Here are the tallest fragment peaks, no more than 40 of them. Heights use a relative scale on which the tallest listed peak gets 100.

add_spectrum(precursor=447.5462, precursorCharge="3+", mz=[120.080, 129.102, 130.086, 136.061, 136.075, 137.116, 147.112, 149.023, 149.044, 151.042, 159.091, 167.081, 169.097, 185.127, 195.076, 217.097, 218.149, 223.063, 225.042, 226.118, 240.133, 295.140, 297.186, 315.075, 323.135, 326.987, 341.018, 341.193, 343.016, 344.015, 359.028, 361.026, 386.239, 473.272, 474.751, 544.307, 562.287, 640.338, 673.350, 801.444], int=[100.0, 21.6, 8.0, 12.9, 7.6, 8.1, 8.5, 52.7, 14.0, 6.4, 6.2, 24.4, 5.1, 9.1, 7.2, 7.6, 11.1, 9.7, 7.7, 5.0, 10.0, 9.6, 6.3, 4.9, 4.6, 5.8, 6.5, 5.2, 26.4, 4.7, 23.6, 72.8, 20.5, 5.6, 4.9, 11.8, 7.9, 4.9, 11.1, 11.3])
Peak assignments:
120.080: imm. F
129.102: y1-H2O+
130.086: y1-NH3+
147.112: y1+
217.097: b2-H3PO4+
218.149: y2+
240.133: internal PAA
315.075: b2+
386.239: y4+
473.272: y5+
544.307: y6+
673.350: y7+
801.444: y8+
Candidate: FS(+79.97)PQKEASPAAK (0.99)
Theoretical neutral mass: 1339.6173 Da
Precursor error: -0.4 ppm
Matched intensity: 39%
Backbone bonds with an ion: 8 of 11
From protein: E3 ubiquitin-protein ligase RAD18 (RAD18, Q9NS91)
Residues: 157-168
Precursor neutral mass: 1339.617 Da
Order not fixed by the main ion series: F1-S2, P3-Q4, P9-A10

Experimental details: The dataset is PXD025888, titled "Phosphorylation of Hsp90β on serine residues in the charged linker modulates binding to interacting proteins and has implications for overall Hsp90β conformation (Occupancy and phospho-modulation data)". The biological material was derived from Homo sapiens. The spectra were recorded on Orbitrap Fusion.